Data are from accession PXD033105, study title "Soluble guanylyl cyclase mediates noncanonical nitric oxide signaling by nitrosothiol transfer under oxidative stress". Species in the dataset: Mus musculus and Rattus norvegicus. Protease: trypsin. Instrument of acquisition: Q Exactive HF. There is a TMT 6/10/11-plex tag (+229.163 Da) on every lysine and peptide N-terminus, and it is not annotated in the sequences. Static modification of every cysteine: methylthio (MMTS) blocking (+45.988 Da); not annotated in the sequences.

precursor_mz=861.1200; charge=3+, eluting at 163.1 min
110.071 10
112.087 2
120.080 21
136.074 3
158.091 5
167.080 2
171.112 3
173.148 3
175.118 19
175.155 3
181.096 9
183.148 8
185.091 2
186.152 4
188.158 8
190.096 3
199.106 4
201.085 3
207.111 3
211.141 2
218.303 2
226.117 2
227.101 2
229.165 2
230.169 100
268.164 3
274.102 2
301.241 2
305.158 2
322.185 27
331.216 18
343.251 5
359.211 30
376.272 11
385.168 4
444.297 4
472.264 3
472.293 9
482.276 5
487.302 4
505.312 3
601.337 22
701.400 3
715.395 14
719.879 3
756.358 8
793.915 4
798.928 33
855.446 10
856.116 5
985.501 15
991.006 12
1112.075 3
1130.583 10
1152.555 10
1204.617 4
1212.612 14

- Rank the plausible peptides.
  ELEPTADSKPLGESFAEFR
Estimated confidence: 99%

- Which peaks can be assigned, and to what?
  112.087 is imm. R-NH3, 120.080 is imm. F, 158.091 is y1-NH3, 171.112 is int(LG), 175.118 is y1, 181.096 is int(PT-H2O), 183.148 is int(PL-CO), 199.106 is int(PT), 201.085 is int(AE), 211.141 is int(PL), 226.117 is y3++, 227.101 is int(EP), 230.169 is cleaved tag, 268.164 is int(PLG), 274.102 is int(ADS), 305.158 is y2-NH3, 322.185 is y2, 331.216 is a1, 359.211 is b1, 385.168 is int(PTAD), 444.297 is a2, 472.293 is b2, 601.337 is b3, 715.395 is b9++, 756.358 is y6, 798.928 is y12++, 855.446 is prec-NH3+++, 985.501 is b7, 991.006 is y16++, 1112.075 is y18++, 1130.583 is b17++, 1152.555 is y10